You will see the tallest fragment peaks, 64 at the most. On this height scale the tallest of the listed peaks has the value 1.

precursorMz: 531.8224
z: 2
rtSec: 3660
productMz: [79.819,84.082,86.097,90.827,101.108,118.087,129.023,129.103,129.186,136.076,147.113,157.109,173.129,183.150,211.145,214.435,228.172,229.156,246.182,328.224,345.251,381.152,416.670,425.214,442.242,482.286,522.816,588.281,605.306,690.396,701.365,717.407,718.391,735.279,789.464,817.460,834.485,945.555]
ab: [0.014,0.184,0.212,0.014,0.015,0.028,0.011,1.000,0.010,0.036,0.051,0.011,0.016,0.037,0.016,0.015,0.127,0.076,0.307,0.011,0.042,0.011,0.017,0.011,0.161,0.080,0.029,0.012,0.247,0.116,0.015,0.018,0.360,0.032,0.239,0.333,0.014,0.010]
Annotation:
- 118.087: y1 +V
- 246.182: y2 +K
- 345.251: y3 +V
- 442.242: b4
- 605.306: b5 +Y
- 718.391: b6 +I
- 817.460: b7 +V
- 945.555: b8 +K
- 228.172: y2-H2O
- 229.156: y2-NH3
- 328.224: y3-NH3
- 425.214: b4-NH3
- 588.281: b5-NH3
- 701.365: b6-NH3
- 690.396: a6
- 789.464: a7
- 522.816: prec-H2O^2
- 84.082: immonium K-NH3
- 86.097: immonium L/I
- 101.108: immonium K
- 136.076: immonium Y
Top candidate: RVADYIVKV [0.99]
Modifications: none; Calculated mass: 1061.6233 Da; Error: +6.5 ppm; Backbone bonds with an ion: 5 of 8; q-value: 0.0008; Protein match: Sodium/bile acid cotransporter 4 (SLC10A4, Q96EP9); Species: Homo sapiens; Measured neutral mass: 1061.630 Da

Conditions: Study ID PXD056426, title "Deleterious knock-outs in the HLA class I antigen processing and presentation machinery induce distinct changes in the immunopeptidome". In terms of species, the sample is from Homo sapiens. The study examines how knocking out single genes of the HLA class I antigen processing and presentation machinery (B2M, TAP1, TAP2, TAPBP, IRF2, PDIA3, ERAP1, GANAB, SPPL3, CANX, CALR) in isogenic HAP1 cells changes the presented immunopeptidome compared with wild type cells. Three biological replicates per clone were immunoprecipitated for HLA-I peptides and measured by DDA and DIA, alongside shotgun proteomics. Sample conditions: strain: HAP1; material: cultured cells; extract: HLA class I immunopeptides (W6/32 immunoprecipitation). No protease was added before measurement. Run on Q Exactive HF, fragmented with HCD.